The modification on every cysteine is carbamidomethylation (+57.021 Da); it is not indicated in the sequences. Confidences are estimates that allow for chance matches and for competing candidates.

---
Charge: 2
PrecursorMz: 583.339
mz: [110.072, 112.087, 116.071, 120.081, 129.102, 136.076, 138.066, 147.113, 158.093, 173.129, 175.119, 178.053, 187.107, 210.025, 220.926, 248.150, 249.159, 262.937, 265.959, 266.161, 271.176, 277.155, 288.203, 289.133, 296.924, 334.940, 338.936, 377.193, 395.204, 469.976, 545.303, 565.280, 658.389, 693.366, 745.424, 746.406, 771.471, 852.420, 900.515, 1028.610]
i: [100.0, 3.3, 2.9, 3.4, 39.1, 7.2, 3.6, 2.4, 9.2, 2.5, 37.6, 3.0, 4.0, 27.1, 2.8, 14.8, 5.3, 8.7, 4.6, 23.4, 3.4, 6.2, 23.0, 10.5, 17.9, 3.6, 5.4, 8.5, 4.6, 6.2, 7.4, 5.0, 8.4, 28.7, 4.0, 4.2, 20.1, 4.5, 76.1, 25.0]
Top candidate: HKELIQEIR (prob. 0.99)
Modified residues: none; Chemical formula: C51H88N16O15; Calculated mass: 1164.6615 Da; Intensity explained: 63%; Bonds covered: 7 of 8; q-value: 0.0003; Organism: Synechococcus elongatus
Annotated peaks: immonium H (110.07) | y7 (900.52) | y1 (175.12) | y8 (1028.61) | b2 (266.16) | y2 (288.20) | y6 (771.47) | b2-H2O (248.15) | y1-NH3 (158.09) | b3-H2O (377.19) | y5 (658.39) | y4 (545.30) | b3 (395.20) | y2-NH3 (271.18) | immonium R-NH3 (112.09)

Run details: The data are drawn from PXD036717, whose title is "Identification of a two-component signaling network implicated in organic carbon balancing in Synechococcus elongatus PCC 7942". The sample derives from Synechococcus elongatus PCC 7942 = FACHB-805. The proteins underwent trypsin digestion. The mass spectrometer was Q Exactive. These are deconvoluted peaks, so an ion of higher charge, the precursor included, can appear at its 1+ m/z.